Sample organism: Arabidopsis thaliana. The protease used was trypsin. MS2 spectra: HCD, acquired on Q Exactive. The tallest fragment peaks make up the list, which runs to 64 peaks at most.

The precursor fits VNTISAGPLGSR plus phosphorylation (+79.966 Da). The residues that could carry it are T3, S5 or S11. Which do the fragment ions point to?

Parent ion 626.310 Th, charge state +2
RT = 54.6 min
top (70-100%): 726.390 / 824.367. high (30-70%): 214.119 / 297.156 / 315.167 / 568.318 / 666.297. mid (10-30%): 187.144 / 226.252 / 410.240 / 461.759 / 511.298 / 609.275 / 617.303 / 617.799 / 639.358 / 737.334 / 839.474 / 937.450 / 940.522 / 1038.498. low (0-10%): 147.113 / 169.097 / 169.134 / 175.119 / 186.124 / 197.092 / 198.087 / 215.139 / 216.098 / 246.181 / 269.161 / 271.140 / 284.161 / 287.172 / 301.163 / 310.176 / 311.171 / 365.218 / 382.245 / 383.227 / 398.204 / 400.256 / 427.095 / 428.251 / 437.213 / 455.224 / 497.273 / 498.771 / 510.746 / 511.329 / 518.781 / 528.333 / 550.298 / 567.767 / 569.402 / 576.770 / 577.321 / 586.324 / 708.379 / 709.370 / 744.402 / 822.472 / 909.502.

With the modification at S11, the peptide reads VNTISAGPLGS(ph)R. S11 fits y5 at 609.275 and y7 at 737.334; the alternative, S5, fails to. When tested against b3 at 315.167, y7 at 737.334 and y8 at 824.367, the placement at S11 holds and the placement at T3 does not.

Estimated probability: 99%
What each peak is:
175.119: y1
186.124: a2
187.144: TI-CO internal
197.092: b2-NH3
198.087: NT-H2O internal
214.119: b2
215.139: TI internal
216.098: NT internal
287.172: a3
297.156: b3-H2O
301.163: y3-H3PO4
315.167: b3
400.256: a4
410.240: b4-H2O
428.251: b4
497.273: b5-H2O
510.746: y10-H2O++
511.298: y5-H3PO4
567.767: y11-H2O++
576.770: y11++
577.321: p-H3PO4++
586.324: b6
609.275: y5
617.303: p-H2O++
617.799: p-NH3++
639.358: y7-H3PO4
666.297: y6
726.390: y8-H3PO4
737.334: y7
824.367: y8
839.474: y9-H3PO4
937.450: y9
940.522: y10-H3PO4
1038.498: y10